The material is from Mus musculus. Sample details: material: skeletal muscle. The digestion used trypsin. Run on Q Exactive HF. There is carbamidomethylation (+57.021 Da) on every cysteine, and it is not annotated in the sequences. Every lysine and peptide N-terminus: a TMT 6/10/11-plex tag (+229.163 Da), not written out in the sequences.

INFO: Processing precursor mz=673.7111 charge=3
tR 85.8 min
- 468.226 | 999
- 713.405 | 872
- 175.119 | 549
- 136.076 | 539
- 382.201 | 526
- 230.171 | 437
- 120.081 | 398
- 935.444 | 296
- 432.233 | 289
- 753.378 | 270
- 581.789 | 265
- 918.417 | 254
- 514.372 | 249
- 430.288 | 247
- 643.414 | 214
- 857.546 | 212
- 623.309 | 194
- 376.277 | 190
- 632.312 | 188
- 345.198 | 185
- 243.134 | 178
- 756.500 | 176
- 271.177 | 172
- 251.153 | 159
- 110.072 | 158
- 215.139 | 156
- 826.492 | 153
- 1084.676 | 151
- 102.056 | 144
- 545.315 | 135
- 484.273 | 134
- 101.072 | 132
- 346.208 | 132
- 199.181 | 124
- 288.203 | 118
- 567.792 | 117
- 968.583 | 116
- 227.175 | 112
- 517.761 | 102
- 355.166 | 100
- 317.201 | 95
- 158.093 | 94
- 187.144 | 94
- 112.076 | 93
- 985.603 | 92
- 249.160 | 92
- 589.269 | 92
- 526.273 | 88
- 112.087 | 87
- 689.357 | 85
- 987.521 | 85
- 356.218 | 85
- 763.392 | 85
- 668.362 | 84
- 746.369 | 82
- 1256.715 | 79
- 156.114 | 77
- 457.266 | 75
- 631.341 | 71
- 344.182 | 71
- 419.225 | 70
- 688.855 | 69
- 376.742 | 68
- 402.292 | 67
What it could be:
#1 DRFDGDVQTLELLLR	0.99
Calculated monoisotopic mass: 2018.0999 Da | Bonds covered: 11 of 14 | Protein match: Uncharacterized aarF domain-containing protein kinase 5 (Adck5, Q80V03) | Position in protein: 236-250
Ion assignments: 101.072 Imm-Q | 102.056 Imm-E | 112.087 Imm-R-NH3 | 120.081 Imm-F | 158.093 y1-NH3 | 175.119 y1 | 187.144 int. TL-CO | 199.181 int. LL-CO | 215.139 int. TL | 227.175 int. LL | 230.171 cleaved tag | 243.134 int. LE | 251.153 b2++ | 271.177 y2-NH3 | 288.203 y2 | 317.201 a1 | 344.182 int. TLE | 345.198 b1 | 356.218 int. LEL | 382.201 b4++ | 457.266 int. TLEL | 468.226 b6++ | 484.273 b2-NH3 | 514.372 y4 | 517.761 b7++ | 581.789 b8++ | 623.309 b9-H2O++ | 631.341 b3-NH3 | 632.312 b9++ | 643.414 y5 | 688.855 b10++ | 689.357 b10++ 13C | 746.369 b4-NH3 | 753.378 b11++ | 756.500 y6 | 763.392 b4 | 857.546 y7 | 918.417 b6-NH3 | 935.444 b6 | 968.583 y8-NH3 | 985.603 y8 | 1084.676 y9 | 1256.715 y11